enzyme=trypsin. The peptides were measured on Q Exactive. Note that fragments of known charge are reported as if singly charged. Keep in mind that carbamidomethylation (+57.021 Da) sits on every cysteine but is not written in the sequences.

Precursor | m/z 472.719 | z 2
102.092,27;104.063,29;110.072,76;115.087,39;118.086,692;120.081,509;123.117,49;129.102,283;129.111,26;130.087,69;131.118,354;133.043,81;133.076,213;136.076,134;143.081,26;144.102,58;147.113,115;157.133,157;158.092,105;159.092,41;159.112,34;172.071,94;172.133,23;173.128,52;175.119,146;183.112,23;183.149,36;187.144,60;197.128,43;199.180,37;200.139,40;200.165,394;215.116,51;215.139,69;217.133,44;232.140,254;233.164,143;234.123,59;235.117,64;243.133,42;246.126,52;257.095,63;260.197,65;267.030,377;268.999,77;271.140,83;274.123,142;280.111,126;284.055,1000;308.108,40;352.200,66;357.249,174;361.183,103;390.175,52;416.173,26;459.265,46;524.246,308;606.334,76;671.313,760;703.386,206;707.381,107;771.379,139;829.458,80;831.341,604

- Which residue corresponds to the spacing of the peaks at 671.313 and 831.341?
  It works out to 160.028, which fits cysteine (C) with carbamidomethylation (residue mass 160.031).

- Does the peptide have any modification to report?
  The answer is no.

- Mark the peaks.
  imm(F): 120.08
imm(C(cam)): 133.04
imm(Y): 136.08
y1-NH3: 158.09
y1: 175.12
y2-NH3: 215.12
y2: 232.14
a2: 246.13
b2: 274.12
y3: 361.18
y6++: 416.17
y4: 524.25
y5: 671.31
y6: 831.34

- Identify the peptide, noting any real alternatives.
  1) ICFYEGR	very high

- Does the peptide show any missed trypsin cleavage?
  Zero.

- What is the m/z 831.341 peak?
  The peak at m/z 831.341 is assigned to y6, which represents the last 6 residues (CFYEGR), charge 1+.